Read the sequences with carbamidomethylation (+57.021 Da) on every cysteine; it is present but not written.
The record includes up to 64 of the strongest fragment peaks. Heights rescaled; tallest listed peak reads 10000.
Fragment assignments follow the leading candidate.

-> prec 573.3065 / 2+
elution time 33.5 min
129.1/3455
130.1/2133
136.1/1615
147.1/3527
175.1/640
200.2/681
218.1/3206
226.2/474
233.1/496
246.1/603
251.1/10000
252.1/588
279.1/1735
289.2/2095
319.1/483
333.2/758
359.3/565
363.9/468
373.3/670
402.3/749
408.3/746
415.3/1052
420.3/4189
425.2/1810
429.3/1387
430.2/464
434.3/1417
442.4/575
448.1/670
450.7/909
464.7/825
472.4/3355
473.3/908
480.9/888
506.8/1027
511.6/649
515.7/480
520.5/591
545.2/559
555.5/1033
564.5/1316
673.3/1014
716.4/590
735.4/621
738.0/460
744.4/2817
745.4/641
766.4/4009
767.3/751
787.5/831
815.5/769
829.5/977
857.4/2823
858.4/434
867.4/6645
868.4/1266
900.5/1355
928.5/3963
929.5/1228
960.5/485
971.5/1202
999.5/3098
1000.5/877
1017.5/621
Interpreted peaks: 147.1: y1 +K; 218.1: y2 +A; 289.2: y3 +A; 402.3: y4 +L; 473.3: y5 +A; 787.5: y7 +WQ; 472.4: y8++ +R; 545.2: b4; 673.3: b5 +Q; 744.4: b6 +A; 857.4: b7 +L; 429.3: b7++; 928.5: b8 +A; 464.7: b8++; 999.5: b9 +A; 129.1: y1-H2O; 200.2: y2-H2O; 175.1: a2; 716.4: a6; 900.5: a8; 971.5: a9; 564.5: prec-H2O++; 745.4: b6 iso1; 858.4: b7 iso1; 929.5: b8 iso1; 1000.5: b9 iso1
Match: SDRWQALAAK
Assignment confidence: almost certain, 99%
Chemical formula: C50H80N16O15 | Calculated monoisotopic mass: 1144.5989 Da | Bond coverage: 8 of 9 | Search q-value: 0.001 | Protein: Transaldolase (tal, A0A7Y7QSP0) | Residues: 255-264 | Neutral mass: 1144.598 Da | Residues the ladder does not order: S1-D2

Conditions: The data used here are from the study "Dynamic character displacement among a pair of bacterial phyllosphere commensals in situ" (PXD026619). Species listed for the study: Rhizobium sp. Leaf68 and Sphingomonas sp. Leaf257. Enzyme: trypsin. The spectra come from Orbitrap Fusion, and fragmentation was by HCD. Fragment masses are of low resolution, good to about 0.5 m/z.